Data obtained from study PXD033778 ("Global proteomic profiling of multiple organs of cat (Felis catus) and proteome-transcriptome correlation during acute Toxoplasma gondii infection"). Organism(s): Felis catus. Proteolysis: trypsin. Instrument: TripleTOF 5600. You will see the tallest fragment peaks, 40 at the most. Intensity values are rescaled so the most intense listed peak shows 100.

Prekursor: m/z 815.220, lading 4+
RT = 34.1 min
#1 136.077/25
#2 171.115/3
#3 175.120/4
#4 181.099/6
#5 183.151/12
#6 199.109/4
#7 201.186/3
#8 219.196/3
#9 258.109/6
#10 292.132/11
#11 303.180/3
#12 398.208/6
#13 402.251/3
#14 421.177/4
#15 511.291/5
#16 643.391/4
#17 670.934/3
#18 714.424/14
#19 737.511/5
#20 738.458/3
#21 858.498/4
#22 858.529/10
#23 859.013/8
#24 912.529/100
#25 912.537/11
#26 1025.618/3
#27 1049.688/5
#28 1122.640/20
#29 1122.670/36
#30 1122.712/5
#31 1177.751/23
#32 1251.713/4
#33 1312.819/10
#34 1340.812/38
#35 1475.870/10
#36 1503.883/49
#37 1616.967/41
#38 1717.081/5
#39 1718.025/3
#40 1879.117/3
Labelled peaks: 175.120: y1 +R | 303.180: y2 +Q | 402.251: y3 +V | 643.391: y5 +QL | 714.424: y6 +A | 912.529: y8 +PT | 1025.618: y9 +I | 1122.670: y10 +P | 1251.713: y11 +E | 737.511: b1 +(+304.21)-K(+304.21) | 1049.688: b4 +LAQ | 1177.751: b5 +Q | 1340.812: b6 +Y | 1503.883: b7 +Y | 1616.967: b8 +L | 858.529: b9++ +V | 1879.117: b10 +Y | 1312.819: a6 | 171.115: internal PT-CO | 181.099: internal PT-H2O | 199.109: internal PT | 258.109: internal QE | 292.132: internal QY | 398.208: internal PTAQ | 421.177: internal YQE | 511.291: internal PTAQL | 136.077: Imm-Y
Suggested sequence: (+304.21)-K(+304.21)LAQQYYLVYQEPIPTAQLVQR
Certainty: 0.99
Other contenders: none close
Modifications: an iTRAQ 8-plex tag on the N-terminus and an iTRAQ 8-plex tag on K1
Formula: C137[13C]14H241N37[15N]2O40
Share of listed intensity explained: 83%
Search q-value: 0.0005
Protein match: Proteasome subunit alpha type (PSMA2, A0ABI7XCI5)
Residues: 92-113
Residues the ladder does not order: L2-Q4, P15-T16, Q18-L19